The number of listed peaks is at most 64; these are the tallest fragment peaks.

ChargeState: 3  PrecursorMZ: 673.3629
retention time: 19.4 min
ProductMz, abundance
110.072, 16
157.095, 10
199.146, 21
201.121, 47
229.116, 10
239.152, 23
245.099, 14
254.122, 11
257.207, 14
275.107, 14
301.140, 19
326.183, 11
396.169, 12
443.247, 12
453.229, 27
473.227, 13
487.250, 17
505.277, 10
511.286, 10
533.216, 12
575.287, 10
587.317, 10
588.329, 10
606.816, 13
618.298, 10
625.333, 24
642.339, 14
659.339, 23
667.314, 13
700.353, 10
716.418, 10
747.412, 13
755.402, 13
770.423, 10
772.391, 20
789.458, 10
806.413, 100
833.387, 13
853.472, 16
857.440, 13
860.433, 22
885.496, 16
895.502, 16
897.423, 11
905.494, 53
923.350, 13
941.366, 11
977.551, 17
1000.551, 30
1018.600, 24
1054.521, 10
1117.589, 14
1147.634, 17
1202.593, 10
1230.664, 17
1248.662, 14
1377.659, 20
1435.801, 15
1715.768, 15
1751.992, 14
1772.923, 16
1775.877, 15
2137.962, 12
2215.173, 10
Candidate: DILKYHTEIVFARTSPQ [almost certain]
Modifications: none; Elemental formula: C92H144N24O27; Monoisotopic mass: 2017.0633 Da; Mass error: +1.8 ppm; Matched intensity: 45%; Cleavages seen: 8 of 16; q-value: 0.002; Measured neutral mass: 2017.067 Da; Residues the ladder does not order: D1-I2, L3-H6, R13-Q17
Fragment ions:
y5 588.329
y6 +A 659.339
y7 +F 806.413
y8 +V 905.494
y8^2 453.229
y9 +I 1018.600
y10 +E 1147.634
y11 +T 1248.662
y15^2 895.502
b2 +DI 229.116
b6 770.423
b10^2 606.816
y6-NH3 642.339
y9-H2O 1000.551
y11-H2O 1230.664
y15-NH3 1772.923
b7-H2O 853.472
a2 201.121
internal TEIV 443.247
H immonium 110.072

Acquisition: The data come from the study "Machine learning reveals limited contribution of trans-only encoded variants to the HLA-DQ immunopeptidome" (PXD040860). The sample was taken from Homo sapiens. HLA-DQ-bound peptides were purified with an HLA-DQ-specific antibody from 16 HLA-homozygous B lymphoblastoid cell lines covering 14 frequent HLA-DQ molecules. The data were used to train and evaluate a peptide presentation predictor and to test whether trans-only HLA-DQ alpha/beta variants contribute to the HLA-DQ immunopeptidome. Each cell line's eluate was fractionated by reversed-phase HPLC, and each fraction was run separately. Recorded for this sample: run type: fraction series; strain: IHW09013; material: HLA-homozygous B lymphoblastoid cells; medium: RPMI with 15% fetal bovine serum and sodium pyruvate; extract: HLA-DQ-bound peptides (SPVL3 antibody affinity eluate); fraction: RP-HPLC fraction 21. No protease was added before measurement. Recorded on TripleTOF 5600.